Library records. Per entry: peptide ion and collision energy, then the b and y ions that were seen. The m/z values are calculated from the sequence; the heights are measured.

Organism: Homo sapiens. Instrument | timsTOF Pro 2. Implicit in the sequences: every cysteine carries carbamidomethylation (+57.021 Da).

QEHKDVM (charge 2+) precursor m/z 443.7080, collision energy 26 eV
[758.350,53] <y6>;
[737.358,52] <b6>;
[638.289,70] <b5>;
[629.308,69] <y5>;
[523.262,45] <b4>;
[492.249,100] <y4>;
[395.167,9] <b3>;
[364.154,10] <y3>

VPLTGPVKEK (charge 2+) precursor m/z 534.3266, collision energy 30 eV
[968.578,49] <y9>;
[921.540,12] <b9>;
[871.525,95] <y8>;
[758.441,100] <y7>;
[657.393,57] <y6>;
[600.372,65] <y5>;
[503.319,76] <y4>;
[468.282,41] <b5>;
[404.250,85] <y3>;
[310.213,91] <b3>

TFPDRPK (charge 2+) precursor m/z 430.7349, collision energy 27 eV
[759.415,14] <y6>;
[714.357,16] <b6>;
[612.346,100] <y5>;
[515.294,43] <y4>;
[400.267,18] <y3>;
[244.166,30] <y2>

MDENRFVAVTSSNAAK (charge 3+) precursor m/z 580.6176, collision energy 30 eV
[1163.551,6] <b10>;
[1094.584,5] <y11>;
[1062.504,14] <b9>;
[963.435,51] <b8>;
[947.516,6] <y10>;
[892.398,17] <b7>;
[848.447,30] <y9>;
[804.902,61] <y15^2+>;
[793.330,23] <b6>;
[777.410,27] <y8>;
[747.389,35] <y14^2+>;
[726.333,2] <b13^2+>;
[682.868,10] <y13^2+>;
[678.342,100] <y7>;
[646.261,6] <b5>;
[625.846,5] <y12^2+>;
[582.279,9] <b10^2+>;
[577.294,62] <y6>;
[531.755,7] <b9^2+>;
[490.262,20] <y5>;
[490.160,3] <b4>;
[482.221,15] <b8^2+>;
[474.261,4] <y10^2+>;
[446.703,15] <b7^2+>;
[403.230,10] <y4>;
[397.169,11] <b6^2+>;
[376.117,6] <b3>;
[323.634,5] <b5^2+>;
[289.187,7] <y3>;
[247.075,4] <b2>;
[218.150,5] <y2>

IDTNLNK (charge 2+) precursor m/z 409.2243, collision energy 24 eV
[704.357,100] <y6>;
[589.330,29] <y5>;
[488.283,8] <y4>;
[444.209,4] <b4>;
[374.240,15] <y3>;
[330.166,7] <b3>;
[261.156,9] <y2>;
[229.118,13] <b2>

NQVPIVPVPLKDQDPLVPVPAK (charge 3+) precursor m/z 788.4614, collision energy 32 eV
[1306.737,11] <y12>;
[1178.642,9] <y11>;
[1063.615,21] <y10>;
[1061.138,20] <y20^2+>;
[1011.604,71] <y19^2+>;
[963.077,8] <y18^2+>;
[935.556,14] <y9>;
[927.030,20] <b17^2+>;
[906.535,27] <y17^2+>;
[877.496,16] <b16^2+>;
[857.001,28] <y16^2+>;
[847.504,15] <b8>;
[820.954,15] <b15^2+>;
[820.529,29] <y8>;
[772.428,33] <b14^2+>;
[758.940,27] <y14^2+>;
[651.382,12] <b6>;
[610.392,13] <y6>;
[552.314,25] <b5>;
[511.324,21] <y5>;
[439.230,12] <b4>;
[410.768,21] <y8^2+>;
[342.177,100] <b3>;
[315.203,17] <y3>;
[243.109,54] <b2>

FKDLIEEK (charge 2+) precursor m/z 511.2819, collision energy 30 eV
[875.451,7] <b7>;
[874.488,31] <y7>;
[746.408,14] <b6>;
[746.393,100] <y6>;
[631.366,23] <y5>;
[617.366,12] <b5>;
[518.282,6] <y4>;
[504.282,11] <b4>;
[405.198,9] <y3>;
[391.198,3] <b3>;
[276.171,7] <b2>;
[276.155,17] <y2>

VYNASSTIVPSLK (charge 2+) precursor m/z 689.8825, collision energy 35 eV
[1279.689,11] <y12>;
[1116.626,43] <y11>;
[1002.583,24] <y10>;
[935.483,12] <b9>;
[931.546,26] <y9>;
[844.514,24] <y8>;
[836.415,11] <b8>;
[757.482,31] <y7>;
[723.331,10] <b7>;
[656.434,25] <y6>;
[543.350,33] <y5>;
[535.251,50] <b5>;
[448.219,21] <b4>;
[444.282,100] <y4>;
[377.182,49] <b3>;
[347.229,25] <y3>;
[263.139,5] <b2>

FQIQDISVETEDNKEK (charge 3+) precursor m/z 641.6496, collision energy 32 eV
[1291.638,26] <y11>;
[1178.554,22] <y10>;
[1091.521,6] <y9>;
[1060.531,40] <b9>;
[992.453,39] <y8>;
[888.437,24] <y15^2+>;
[863.411,55] <y7>;
[832.420,8] <b7>;
[824.407,100] <y14^2+>;
[824.397,40] <b14^2+>;
[767.865,37] <y13^2+>;
[762.363,42] <y6>;
[745.388,30] <b6>;
[633.320,31] <y5>;
[632.304,39] <b5>;
[589.780,36] <y10^2+>;
[546.264,26] <y9^2+>;
[518.293,26] <y4>;
[517.277,31] <b4>;
[496.730,39] <y8^2+>;
[432.209,28] <y7^2+>;
[404.250,28] <y3>;
[389.218,25] <b3>;
[276.134,39] <b2>